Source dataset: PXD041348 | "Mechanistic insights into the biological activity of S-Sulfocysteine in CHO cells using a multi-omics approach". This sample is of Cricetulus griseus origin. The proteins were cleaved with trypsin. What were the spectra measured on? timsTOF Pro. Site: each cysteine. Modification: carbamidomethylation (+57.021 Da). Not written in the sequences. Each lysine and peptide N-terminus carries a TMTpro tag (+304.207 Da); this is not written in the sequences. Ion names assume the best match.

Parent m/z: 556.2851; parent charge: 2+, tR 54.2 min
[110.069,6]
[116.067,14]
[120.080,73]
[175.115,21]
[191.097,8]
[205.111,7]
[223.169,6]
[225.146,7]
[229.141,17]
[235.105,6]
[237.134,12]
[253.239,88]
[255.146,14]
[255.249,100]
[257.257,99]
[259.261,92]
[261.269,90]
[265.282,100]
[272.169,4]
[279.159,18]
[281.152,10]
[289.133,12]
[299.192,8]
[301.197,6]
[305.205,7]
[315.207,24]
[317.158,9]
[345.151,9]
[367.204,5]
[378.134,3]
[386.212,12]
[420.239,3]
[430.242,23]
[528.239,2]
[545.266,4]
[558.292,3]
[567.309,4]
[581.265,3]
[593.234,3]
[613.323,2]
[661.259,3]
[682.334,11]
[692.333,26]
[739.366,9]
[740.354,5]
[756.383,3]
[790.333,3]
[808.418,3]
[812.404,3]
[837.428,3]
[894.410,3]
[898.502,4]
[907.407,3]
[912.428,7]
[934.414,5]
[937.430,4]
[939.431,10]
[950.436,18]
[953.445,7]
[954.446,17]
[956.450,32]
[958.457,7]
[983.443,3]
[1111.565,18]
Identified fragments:
272.169: y2 +PR
430.242: y4 +GT
545.266: y5 +D
692.333: y6 +F
420.239: b1 +D
567.309: b2 +F
682.334: b3 +D
739.366: b4 +G
255.146: y2-17
528.239: y5-17
1111.565: parent
120.080: imm. F
Interpretation: DFDGTPR - leaning
Neutral mass: 1110.556 Da